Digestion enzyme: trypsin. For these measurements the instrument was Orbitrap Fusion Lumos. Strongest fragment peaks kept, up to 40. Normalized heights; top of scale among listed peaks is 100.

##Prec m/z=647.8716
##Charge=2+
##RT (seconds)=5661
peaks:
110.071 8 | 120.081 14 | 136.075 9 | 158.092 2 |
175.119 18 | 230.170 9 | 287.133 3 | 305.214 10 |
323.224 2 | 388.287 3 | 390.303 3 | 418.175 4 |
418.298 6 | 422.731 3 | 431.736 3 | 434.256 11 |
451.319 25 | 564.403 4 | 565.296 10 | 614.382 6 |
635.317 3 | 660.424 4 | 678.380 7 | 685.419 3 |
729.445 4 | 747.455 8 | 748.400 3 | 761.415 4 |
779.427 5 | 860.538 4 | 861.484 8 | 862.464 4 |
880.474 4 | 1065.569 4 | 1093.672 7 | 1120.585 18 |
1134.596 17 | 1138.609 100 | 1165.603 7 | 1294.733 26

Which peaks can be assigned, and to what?
y(1) +R at 175.119, y(5) at 635.317, y(6) +I at 748.400, y(7) +I at 861.484, b(1) +[+304.2071]-E at 434.256, b(3) +II at 660.424, b(4) +S at 747.455, b(5) +L at 860.538, y(1)-NH3 at 158.092, y(2)-NH3 at 287.133, y(3)-NH3 at 418.175, y(7)-NH3²⁺ at 422.731, b(4)-H2O at 729.445, parent at 1294.733, whole tag at 305.214

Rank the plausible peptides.
[+304.2071]-EIISLMER
Confidence in the match: confident, 99%
Competing matches: n/a